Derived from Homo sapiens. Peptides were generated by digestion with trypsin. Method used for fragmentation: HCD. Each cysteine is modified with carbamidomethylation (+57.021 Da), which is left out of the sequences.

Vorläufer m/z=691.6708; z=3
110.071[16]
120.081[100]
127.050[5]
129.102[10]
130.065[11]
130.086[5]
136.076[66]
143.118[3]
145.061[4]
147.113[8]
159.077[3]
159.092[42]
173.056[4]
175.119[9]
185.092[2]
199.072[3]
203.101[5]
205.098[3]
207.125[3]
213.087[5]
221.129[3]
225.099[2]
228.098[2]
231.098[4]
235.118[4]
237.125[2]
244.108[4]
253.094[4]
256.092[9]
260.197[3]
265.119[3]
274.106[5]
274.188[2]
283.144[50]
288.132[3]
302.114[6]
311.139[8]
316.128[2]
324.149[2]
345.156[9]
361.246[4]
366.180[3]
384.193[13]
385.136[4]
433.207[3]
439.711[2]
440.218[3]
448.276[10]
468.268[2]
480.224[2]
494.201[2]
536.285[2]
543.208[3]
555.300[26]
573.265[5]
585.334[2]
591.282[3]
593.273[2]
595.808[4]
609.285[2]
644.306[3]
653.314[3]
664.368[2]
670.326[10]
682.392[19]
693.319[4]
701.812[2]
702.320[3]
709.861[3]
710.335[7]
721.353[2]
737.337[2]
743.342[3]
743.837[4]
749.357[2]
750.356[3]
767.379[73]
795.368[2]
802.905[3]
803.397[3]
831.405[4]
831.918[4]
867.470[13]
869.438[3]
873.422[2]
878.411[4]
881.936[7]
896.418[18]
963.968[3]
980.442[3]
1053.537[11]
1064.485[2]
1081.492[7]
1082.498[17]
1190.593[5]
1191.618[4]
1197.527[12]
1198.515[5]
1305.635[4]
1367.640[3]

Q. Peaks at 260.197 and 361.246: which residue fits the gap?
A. A difference of 101.049 is observed; it matches threonine (T), residue mass 101.048.

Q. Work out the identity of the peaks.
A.
147.113 y1
260.197 y2
361.246 y3
448.276 y4
585.334 y5
682.392 y6
867.470 y8
1053.537 y9
1190.593 y10
595.808 y10(2+)
1305.635 y11
653.314 y11(2+)
709.861 y12(2+)
802.905 y13(2+)
831.405 y14(2+)
881.936 y15(2+)
311.139 b2
129.102 y1-H2O
130.086 y1-NH3
664.368 y6-H2O
644.306 y11-H2O(2+)
873.422 y15-NH3(2+)
750.356 b6-H2O
283.144 a2
384.193 a3
159.077 internal-TG
207.125 internal-PH-CO
225.099 internal-HS
235.118 internal-PH
237.125 internal-YT-CO
244.108 internal-GW
253.094 internal-DH
265.119 internal-YT
345.156 internal-TGW
366.180 internal-LDH
536.285 internal-PHSTI
110.071 imm H
120.081 imm F
136.076 imm Y
159.092 imm W

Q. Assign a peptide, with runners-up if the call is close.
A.
1. FYTGWLDHWGQPHSTIK [99%]

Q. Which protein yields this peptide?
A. Beta-galactosidase (GLB1, P16278), residues 269 to 285.

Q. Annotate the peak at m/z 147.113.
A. m/z: 147.113 | Ion: y1 | Description: the last residue (K), charge 1+

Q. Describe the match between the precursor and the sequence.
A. By calculation the m/z is 691.6708, which means an error of +0.1 ppm.